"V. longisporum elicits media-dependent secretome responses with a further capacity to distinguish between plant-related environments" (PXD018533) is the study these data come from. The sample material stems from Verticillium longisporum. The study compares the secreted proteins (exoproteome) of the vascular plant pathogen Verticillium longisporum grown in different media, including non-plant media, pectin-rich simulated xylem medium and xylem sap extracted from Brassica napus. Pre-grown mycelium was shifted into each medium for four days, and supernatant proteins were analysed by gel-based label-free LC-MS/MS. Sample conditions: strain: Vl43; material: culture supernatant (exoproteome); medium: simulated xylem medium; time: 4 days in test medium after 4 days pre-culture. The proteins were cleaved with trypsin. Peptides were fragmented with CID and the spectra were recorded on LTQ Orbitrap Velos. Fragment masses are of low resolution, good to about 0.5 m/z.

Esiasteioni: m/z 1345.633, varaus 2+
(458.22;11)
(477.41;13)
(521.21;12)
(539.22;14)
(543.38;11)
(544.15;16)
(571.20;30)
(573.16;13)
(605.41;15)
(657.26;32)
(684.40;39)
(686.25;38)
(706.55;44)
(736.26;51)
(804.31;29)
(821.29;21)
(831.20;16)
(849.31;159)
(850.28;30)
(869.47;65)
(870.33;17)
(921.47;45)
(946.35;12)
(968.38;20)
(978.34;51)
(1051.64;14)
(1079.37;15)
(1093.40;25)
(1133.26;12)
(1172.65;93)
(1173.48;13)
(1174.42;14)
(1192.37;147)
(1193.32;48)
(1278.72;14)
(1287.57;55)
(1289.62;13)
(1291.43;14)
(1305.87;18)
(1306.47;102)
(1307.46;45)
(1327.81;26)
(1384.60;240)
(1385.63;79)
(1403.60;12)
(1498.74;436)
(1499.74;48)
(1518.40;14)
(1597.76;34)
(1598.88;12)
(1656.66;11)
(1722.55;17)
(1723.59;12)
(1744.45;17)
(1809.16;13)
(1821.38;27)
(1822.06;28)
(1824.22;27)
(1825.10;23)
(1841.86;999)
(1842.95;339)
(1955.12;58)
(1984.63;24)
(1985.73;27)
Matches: {"YDFYFIPFVNPDGFVYTQSTNR": "firm, 99%"}
Modified residues: none
Calculated monoisotopic mass: 2689.2489 Da
Bonds covered: 9 of 21
Neutral mass: 2689.251 Da
Matched peaks:
(458.22;11) "?"
(477.41;13) "?"
(521.21;12) "?"
(539.22;14) "?"
(543.38;11) "?"
(544.15;16) "?"
(571.20;30) "b4-H2O"
(573.16;13) "?"
(605.41;15) "?"
(657.26;32) "?"
(684.40;39) "?"
(686.25;38) "?"
(706.55;44) "y6"
(736.26;51) "b5"
(804.31;29) "?"
(821.29;21) "a6"
(831.20;16) "?"
(849.31;159) "b6"
(850.28;30) "b6+i"
(869.47;65) "y7"
(870.33;17) "y7+i"
(921.47;45) "y16^2"
(946.35;12) "?"
(968.38;20) "?"
(978.34;51) "?"
(1051.64;14) "?"
(1079.37;15) "?"
(1093.40;25) "b8"
(1133.26;12) "?"
(1172.65;93) "y10"
(1173.48;13) "y10+i"
(1174.42;14) "?"
(1192.37;147) "b9"
(1193.32;48) "b9+i"
(1278.72;14) "?"
(1287.57;55) "y11"
(1289.62;13) "?"
(1291.43;14) "?"
(1305.87;18) "?"
(1306.47;102) "b10"
(1307.46;45) "b10+i"
(1327.81;26) "?"
(1384.60;240) "y12"
(1385.63;79) "?"
(1403.60;12) "b11"
(1498.74;436) "y13"
(1499.74;48) "y13+i"
(1518.40;14) "?"
(1597.76;34) "y14"
(1598.88;12) "y14+i"
(1656.66;11) "?"
(1722.55;17) "?"
(1723.59;12) "?"
(1744.45;17) "?"
(1809.16;13) "?"
(1821.38;27) "?"
(1822.06;28) "b15"
(1824.22;27) "?"
(1825.10;23) "?"
(1841.86;999) "y16"
(1842.95;339) "y16+i"
(1955.12;58) "y17"
(1984.63;24) "?"
(1985.73;27) "?"